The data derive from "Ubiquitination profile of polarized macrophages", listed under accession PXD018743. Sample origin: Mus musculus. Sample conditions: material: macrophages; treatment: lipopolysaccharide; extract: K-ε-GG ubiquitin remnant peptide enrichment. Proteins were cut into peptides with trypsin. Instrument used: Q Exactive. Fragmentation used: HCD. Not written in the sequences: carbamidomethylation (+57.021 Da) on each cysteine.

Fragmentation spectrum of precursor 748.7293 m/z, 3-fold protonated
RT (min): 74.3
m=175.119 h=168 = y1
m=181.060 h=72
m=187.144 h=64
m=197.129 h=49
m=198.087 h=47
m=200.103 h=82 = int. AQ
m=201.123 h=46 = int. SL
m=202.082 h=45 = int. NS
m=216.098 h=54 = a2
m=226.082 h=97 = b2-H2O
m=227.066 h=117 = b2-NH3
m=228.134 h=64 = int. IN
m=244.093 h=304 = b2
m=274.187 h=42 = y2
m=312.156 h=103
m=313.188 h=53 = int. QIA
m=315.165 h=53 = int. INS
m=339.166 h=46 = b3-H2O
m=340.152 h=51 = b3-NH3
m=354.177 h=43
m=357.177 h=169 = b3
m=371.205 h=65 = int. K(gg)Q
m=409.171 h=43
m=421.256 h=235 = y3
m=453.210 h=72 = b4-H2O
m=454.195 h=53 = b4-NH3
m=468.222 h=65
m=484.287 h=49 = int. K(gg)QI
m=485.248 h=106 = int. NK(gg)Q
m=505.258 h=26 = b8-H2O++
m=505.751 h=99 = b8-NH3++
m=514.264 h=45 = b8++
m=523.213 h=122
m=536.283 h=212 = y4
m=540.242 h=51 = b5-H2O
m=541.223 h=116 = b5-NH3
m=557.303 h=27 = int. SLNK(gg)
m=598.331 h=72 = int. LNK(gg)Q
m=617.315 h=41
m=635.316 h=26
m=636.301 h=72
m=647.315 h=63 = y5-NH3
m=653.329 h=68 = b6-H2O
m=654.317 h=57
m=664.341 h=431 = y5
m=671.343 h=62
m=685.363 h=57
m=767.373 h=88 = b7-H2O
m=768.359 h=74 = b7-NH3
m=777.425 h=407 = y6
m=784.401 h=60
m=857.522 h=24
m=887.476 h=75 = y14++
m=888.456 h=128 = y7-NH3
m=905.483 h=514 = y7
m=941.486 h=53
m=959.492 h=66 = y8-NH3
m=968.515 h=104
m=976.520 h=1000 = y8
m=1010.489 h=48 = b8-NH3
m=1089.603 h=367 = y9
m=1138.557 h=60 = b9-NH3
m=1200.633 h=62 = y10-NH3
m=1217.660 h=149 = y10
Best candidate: QDINSLNK(gg)QIAQLQDFVR (0.99)
Mods: a diglycine remnant of ubiquitin on K8; Molecular formula: C96H158N30O32; Monoisotopic mass: 2243.1658 Da; Share of listed intensity explained: 84%; Cleavages seen: 13 of 17; Precursor neutral mass: 2243.166 Da; Order taken from the database: Q1-D2, S5-K8